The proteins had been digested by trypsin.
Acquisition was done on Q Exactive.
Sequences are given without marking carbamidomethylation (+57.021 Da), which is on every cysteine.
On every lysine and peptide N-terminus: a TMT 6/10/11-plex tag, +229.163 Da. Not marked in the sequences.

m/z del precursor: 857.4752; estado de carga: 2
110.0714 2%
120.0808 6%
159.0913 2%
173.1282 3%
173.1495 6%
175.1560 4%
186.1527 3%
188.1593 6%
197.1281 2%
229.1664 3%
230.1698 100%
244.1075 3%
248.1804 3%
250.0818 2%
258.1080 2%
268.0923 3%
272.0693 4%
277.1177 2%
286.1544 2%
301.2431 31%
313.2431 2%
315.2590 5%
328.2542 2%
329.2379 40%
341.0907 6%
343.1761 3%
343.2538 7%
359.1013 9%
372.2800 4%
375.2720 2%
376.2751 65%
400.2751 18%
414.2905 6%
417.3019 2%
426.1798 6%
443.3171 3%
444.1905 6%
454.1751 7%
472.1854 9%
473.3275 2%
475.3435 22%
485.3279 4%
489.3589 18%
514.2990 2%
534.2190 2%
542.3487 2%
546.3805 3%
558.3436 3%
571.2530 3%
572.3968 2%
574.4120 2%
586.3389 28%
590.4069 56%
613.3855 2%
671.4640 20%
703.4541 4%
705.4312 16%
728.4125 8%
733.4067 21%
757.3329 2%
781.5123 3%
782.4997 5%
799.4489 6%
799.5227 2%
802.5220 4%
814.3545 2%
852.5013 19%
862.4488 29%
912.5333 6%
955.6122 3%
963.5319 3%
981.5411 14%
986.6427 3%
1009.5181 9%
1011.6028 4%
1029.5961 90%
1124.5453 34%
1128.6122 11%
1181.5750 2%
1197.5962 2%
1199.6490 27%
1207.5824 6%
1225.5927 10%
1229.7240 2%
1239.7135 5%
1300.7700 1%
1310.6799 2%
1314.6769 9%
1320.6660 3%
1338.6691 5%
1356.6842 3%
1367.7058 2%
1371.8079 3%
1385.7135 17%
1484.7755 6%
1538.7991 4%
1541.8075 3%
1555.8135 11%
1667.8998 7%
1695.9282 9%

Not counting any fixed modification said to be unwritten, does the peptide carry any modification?
Modifications to report: none.

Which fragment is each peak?
m/z 376.28: y1
m/z 489.36: y2
m/z 590.41: y3
m/z 705.43: y4
m/z 852.50: y5
m/z 981.54: y6
m/z 1128.61: y7
m/z 1199.65: y8
m/z 1314.68: y9
m/z 1385.71: y10
m/z 329.24: b1
m/z 400.28: b2
m/z 586.34: b4
m/z 733.41: b5
m/z 862.45: b6
m/z 1009.52: b7
m/z 1124.55: b8
m/z 1225.59: b9
m/z 1338.67: b10
m/z 572.40: y3-H2O
m/z 963.53: y6-H2O
m/z 1367.71: y10-H2O
m/z 1207.58: b9-H2O
m/z 1320.67: b10-H2O
m/z 301.24: a1
m/z 372.28: a2
m/z 558.34: a4
m/z 1197.60: a9
m/z 1310.68: a10
m/z 258.11: int ADA
m/z 277.12: int FE
m/z 120.08: imm(F)
m/z 230.17: intact tag

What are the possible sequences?
VADAFEFDTLK, 0.99

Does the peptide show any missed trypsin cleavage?
Missed sites: 0.

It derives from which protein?
Nitric oxide synthase oxygenase (nos, P0A004), residues 248 to 258; the same sequence is also encoded elsewhere (other genes: 9).